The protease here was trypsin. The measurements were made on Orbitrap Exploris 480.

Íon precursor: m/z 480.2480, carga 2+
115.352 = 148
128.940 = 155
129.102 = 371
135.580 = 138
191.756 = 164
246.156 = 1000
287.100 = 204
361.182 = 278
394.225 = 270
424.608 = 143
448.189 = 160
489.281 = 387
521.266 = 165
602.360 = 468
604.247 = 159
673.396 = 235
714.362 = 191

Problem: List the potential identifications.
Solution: GDNALKDAR (near certain)

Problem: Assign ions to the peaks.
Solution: 246.156 is y2, 361.182 is y3, 489.281 is y4, 602.360 is y5, 673.396 is y6, 394.225 is y7^2+, 287.100 is b3

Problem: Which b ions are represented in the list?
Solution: b3.

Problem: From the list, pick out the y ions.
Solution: y2, y3, y4, y5, y6 and y7.